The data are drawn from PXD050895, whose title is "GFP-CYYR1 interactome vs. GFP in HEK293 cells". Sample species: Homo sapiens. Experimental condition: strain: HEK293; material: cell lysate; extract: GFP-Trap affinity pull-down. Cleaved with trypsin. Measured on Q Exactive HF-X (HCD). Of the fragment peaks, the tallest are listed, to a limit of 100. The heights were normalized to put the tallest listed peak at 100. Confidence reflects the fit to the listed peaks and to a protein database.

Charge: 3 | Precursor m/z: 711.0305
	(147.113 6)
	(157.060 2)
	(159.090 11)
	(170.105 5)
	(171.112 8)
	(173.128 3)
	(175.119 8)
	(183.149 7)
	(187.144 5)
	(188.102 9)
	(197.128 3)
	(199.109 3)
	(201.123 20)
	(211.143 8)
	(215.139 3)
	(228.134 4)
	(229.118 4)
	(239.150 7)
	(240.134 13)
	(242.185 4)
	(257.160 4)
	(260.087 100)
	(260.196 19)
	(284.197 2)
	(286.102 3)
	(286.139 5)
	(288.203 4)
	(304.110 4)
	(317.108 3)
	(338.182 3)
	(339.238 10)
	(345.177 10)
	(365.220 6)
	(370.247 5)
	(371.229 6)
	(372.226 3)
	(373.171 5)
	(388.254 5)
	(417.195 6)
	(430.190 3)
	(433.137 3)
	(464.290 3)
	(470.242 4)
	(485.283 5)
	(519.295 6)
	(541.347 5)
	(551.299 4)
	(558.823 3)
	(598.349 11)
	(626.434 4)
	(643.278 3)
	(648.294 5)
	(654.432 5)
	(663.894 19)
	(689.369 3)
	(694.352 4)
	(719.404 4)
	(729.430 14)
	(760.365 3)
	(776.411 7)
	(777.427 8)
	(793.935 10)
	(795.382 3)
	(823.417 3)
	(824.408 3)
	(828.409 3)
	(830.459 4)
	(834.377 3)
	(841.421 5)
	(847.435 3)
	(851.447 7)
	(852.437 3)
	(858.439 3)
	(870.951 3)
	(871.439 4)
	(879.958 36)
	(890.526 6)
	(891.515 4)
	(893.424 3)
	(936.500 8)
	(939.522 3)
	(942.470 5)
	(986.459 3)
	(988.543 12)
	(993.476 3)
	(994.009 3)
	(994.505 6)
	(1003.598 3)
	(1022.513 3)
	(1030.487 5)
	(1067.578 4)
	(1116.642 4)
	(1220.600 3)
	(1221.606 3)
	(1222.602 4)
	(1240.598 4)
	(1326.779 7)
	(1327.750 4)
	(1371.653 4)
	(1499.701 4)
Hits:
- SGDLGDMEPLKGTTPLMQKI (prob. 0.99)
Modifications: none; Elemental formula: C91H155N23O31S2; Theoretical neutral mass: 2130.0701 Da; Error: -0.2 ppm; Bond coverage: 13 of 19; Protein match: Isoform 1AC of Catenin delta-1 (CTNND1, O60716-3); Location: 920-939; Taxon: Homo sapiens; Residues the ladder does not order: S1-G2, M7-E8, P9-L10, G12-T14, K19-I20
Interpreted peaks: 260.196 y2 | 388.254 y3 | 519.295 y4 | 729.430 y6 | 365.220 y6²⁺ | 988.543 y9 | 1116.642 y10 | 558.823 y10²⁺ | 1326.779 y12 | 663.894 y12²⁺ | 793.935 y14²⁺ | 851.447 y15²⁺ | 879.958 y16²⁺ | 936.500 y17²⁺ | 994.009 y18²⁺ | 260.087 b3 | 373.171 b4 | 430.190 b5 | 1499.701 b15 | 242.185 y2-H2O | 371.229 y3-NH3 | 719.404 y13-H2O²⁺ | 870.951 y16-H2O²⁺ | 871.439 y16-NH3²⁺ | 345.177 a4 | 171.112 int(LG) | 183.149 int(PL-CO) | 199.109 int(TP) | 201.123 int(DL-CO) | 211.143 int(PL) | 229.118 int(DL) | 257.160 int(QK) | 286.139 int(GDL) | 339.238 int(PLK) | 433.137 int(GDME) | 470.242 int(PLMQ) | 994.505 y18²⁺ iso1